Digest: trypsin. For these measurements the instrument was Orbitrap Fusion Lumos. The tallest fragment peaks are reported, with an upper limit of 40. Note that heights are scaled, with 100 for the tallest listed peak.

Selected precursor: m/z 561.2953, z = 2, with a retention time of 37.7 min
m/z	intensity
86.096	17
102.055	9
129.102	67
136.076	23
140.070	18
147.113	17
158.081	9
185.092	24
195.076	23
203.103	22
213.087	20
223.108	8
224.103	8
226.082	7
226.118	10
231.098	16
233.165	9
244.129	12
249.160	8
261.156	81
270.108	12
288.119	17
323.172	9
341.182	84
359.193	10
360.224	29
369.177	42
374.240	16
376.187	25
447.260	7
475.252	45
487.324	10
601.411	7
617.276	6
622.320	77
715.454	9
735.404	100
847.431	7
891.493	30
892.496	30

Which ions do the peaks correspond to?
{"86.10": "immonium L/I", "102.06": "a1", "129.10": "y1-18", "147.11": "y1", "203.10": "a2", "213.09": "b2-18", "231.10": "b2", "244.13": "y2-17", "261.16": "y2", "270.11": "b3-18", "288.12": "b3", "360.22": "y3", "369.18": "b4-18", "376.19": "internal LFD", "475.25": "y4", "622.32": "y5", "735.40": "y6", "891.49": "y8", "892.50": "y8 13C"}

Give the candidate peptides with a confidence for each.
ETGVLFDVNK (near certain, 99%)

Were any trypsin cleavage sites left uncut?
Count: 0.

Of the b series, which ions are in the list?
b2 and b3.

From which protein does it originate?
Dipeptidyl peptidase IV (dpp-IV, Q6L872), residues 71 to 80.